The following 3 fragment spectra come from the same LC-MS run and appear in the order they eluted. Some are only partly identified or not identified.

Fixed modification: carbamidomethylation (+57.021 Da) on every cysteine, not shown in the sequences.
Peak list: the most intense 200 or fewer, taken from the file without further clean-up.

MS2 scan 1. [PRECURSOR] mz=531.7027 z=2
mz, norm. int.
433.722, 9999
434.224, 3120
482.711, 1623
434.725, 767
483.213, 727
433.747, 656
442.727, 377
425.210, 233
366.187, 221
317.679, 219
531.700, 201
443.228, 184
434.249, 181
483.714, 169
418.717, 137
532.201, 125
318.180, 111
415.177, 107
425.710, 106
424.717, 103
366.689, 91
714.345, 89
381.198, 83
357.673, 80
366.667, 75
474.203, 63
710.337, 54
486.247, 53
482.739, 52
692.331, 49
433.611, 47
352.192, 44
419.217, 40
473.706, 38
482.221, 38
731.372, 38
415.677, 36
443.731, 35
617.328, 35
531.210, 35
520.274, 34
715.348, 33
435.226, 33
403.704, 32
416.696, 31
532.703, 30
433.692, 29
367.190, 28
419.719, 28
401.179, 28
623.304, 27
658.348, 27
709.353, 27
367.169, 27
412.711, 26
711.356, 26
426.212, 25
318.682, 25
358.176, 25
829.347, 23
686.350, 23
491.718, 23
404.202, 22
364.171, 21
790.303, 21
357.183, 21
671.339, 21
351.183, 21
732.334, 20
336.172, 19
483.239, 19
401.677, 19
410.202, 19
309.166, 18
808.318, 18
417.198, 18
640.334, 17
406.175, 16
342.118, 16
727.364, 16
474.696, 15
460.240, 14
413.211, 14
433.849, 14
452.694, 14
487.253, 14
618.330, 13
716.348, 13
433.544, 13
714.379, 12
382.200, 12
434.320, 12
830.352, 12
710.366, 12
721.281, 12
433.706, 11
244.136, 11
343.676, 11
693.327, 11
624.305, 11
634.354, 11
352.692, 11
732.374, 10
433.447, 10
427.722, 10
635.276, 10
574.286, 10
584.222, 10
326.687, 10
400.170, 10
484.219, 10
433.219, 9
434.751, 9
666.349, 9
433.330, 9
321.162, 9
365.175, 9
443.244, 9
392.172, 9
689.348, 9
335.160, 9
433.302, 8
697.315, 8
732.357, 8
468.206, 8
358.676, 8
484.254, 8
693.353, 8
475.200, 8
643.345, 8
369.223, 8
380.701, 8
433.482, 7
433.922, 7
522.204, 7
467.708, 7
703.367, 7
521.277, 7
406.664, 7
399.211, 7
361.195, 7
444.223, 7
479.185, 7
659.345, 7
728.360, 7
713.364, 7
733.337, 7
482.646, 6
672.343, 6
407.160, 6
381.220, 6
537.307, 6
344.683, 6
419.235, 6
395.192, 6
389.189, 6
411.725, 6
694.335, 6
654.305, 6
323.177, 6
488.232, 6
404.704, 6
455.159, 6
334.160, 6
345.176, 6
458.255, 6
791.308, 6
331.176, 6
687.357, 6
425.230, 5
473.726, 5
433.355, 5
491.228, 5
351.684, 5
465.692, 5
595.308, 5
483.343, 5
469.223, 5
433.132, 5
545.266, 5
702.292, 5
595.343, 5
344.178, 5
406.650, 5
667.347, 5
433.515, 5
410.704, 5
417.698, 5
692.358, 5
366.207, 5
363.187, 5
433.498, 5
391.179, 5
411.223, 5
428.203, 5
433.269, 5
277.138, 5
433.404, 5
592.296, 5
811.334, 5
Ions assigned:
ion	m/z
y2-H3PO4	244.14
y5-H3PO4^2	317.68
y5-H3PO4^2 13C	318.18
y5-H3PO4^2 13C2	318.68
y2	342.12
y5^2	366.67
y5^2 13C	367.17
y3-H3PO4	381.20
y3-H3PO4 13C	382.20
y6-H3PO4^2	401.18
y6-H3PO4^2 13C	401.68
y3	479.19
p-H3PO4^2	482.71
p-H3PO4^2 13C	483.21
p-H3PO4^2 13C2	483.71
p-H3PO4^2 13C3	484.22
b4-H3PO4	486.25
b4-H3PO4 13C	487.25
p^2	531.70
p^2 13C	532.20
p^2 13C2	532.70
y4-H3PO4	537.31
b4	584.22
b5-H3PO4	623.30
b5-H3PO4 13C	624.31
y5-H3PO4	634.35
y4	635.28
b5	721.28
y5	732.33
y5 13C	733.34
b6-H3PO4	790.30
b6-H3PO4 13C	791.31
Proposed peptide: YS[Phospho]PRHS[Phospho]R
Estimated confidence: low
Could also be: Y[Phospho]S[Phospho]PRHSR (very low); Y[Phospho]SPRHS[Phospho]R (very low)
Same sequence; the site is what is uncertain.

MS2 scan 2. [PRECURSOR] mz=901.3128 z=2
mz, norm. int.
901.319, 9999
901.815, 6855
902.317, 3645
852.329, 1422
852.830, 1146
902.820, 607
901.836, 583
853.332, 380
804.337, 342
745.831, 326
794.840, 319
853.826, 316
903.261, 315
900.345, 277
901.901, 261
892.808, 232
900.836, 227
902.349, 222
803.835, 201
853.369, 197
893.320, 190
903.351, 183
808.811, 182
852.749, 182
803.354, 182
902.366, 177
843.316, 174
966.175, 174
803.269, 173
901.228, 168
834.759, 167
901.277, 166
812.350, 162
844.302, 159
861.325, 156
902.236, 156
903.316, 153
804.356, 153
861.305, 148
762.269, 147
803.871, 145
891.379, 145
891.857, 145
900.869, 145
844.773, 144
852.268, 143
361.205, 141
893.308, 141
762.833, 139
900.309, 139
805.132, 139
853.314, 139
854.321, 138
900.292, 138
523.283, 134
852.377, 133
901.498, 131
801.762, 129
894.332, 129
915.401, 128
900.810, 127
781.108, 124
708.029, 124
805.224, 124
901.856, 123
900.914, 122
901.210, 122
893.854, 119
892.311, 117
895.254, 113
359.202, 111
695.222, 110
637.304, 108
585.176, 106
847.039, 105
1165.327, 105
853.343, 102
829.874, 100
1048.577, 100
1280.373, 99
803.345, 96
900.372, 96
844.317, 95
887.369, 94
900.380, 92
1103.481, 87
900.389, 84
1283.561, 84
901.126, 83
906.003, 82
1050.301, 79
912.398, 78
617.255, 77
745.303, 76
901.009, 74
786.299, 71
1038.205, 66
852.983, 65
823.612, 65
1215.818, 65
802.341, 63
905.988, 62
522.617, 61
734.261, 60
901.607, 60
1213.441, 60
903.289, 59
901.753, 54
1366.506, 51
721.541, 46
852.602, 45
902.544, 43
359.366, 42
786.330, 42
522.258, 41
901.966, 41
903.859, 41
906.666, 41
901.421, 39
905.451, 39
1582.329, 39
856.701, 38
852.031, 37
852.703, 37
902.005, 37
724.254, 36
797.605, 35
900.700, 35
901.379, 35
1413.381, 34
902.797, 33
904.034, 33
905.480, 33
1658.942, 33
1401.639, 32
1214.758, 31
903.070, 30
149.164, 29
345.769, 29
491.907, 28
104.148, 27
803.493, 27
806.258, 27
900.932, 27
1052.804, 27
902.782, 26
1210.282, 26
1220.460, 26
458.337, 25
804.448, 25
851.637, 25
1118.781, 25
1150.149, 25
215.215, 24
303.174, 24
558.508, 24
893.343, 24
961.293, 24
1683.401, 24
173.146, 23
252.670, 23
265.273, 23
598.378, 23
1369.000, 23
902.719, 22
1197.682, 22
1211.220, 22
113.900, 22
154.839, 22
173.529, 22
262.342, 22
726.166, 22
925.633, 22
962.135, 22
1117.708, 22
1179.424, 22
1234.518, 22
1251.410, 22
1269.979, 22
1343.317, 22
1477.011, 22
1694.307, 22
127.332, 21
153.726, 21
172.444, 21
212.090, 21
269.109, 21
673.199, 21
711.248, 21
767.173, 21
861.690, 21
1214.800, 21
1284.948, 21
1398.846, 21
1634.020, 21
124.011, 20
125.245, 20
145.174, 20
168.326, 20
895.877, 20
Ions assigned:
ion	m/z
y3	359.20
y4	522.26
y5	637.30
y12^2	762.27
p-H3PO4^2	852.33
y7-NH3	891.38
p-H2O^2	892.31
p-NH3^2	892.81
p-NH3^2 13C	893.31
b8	1050.30
b9	1165.33
b10	1280.37
Proposed peptide: DYGHS[Phospho]S[Phospho]SRDDYPSR
Estimated confidence: very low
Could also be: DY[Phospho]GHS[Phospho]SSRDDYPSR (very low); DY[Phospho]GHSS[Phospho]SRDDYPSR (very low); DY[Phospho]GHSSS[Phospho]RDDYPSR (very low)
Same sequence; the site is what is uncertain.

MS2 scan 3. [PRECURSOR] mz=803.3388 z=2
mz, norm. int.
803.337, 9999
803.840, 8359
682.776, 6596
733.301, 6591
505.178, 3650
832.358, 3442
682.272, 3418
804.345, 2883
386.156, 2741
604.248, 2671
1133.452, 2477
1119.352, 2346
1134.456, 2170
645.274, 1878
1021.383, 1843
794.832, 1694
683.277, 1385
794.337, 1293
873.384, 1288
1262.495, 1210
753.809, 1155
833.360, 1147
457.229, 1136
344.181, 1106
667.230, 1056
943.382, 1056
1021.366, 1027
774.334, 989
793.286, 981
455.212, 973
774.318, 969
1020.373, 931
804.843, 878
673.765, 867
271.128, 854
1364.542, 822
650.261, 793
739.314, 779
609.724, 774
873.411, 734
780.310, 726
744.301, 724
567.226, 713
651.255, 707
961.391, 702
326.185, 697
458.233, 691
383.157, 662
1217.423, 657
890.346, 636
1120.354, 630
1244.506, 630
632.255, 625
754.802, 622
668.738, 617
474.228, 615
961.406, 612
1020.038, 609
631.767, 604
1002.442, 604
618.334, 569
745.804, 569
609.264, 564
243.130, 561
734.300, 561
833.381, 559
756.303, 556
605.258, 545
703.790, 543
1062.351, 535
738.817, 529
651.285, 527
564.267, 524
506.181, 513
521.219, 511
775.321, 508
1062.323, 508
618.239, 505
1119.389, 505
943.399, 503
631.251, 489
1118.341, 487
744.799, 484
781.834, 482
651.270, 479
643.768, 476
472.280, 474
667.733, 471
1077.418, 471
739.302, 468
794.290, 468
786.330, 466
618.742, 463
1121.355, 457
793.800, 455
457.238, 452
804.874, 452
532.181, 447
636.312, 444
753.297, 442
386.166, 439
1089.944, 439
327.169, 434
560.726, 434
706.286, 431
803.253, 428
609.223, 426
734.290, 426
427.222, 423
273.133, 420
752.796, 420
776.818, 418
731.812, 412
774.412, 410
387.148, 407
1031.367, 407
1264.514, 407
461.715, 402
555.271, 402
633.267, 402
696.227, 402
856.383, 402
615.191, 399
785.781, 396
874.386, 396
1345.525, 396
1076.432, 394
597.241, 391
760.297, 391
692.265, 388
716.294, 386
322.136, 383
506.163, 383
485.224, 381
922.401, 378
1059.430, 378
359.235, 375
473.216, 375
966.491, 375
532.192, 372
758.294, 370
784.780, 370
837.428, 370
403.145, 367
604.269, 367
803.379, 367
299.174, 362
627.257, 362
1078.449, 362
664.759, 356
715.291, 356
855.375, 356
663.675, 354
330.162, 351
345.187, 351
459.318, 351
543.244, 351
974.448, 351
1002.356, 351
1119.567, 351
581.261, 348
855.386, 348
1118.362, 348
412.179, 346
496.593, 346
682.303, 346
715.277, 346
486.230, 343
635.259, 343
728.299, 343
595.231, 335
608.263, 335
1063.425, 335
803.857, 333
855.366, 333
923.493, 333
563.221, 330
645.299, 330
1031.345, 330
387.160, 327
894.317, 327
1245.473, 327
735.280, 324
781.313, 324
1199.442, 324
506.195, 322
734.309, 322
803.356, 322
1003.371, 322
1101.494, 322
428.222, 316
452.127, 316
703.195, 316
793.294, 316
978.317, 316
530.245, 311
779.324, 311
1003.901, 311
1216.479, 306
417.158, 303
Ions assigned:
ion	m/z
b2	243.13
b3	344.18
b3 13C	345.19
internal TEGD	403.15
b4-H2O	455.21
internal EVEV	457.23
internal EVEV 13C	458.23
b4	473.22
y3	505.18
y3 13C	506.18
b5	530.25
y9^2	567.23
y4	604.25
b6-H2O	627.26
b6	645.27
y11-NH3^2	673.77
y11^2	682.27
y5-H2O	715.28
y5	733.30
y5 13C	734.30
y5 13C	734.31
y12^2	738.82
y12^2 13C	739.31
b7-H2O	756.30
b7	774.32
b7 13C	775.32
p-H2O^2	794.34
p-NH3^2	794.83
p^2	803.34
p^2 13C	803.84
p^2 13C2	804.35
p^2 13C3	804.84
y6	832.36
y6 13C	833.36
b8-H2O	855.38
b8	873.38
b8 13C	874.39
y7-H2O	943.40
y7	961.41
b9	1002.44
y8	1076.43
b10	1101.49
y9	1133.45
y9 13C	1134.46
y10-H2O	1244.51
y10-NH3	1245.47
y10	1262.50
y11-H2O	1345.53
Proposed peptide: EITEGDEVEVY[Phospho]SR
Estimated confidence: very high
Could also be: none
Modifications: phosphorylation on Y11 | Theoretical neutral mass: 1604.6607 Da

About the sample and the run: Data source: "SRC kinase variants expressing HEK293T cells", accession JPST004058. The sample comes from Homo sapiens. Recorded for this sample: strain: HEK293T; material: cell lysate; extract: TiO2 phosphopeptide enrichment. Cleaved with trypsin.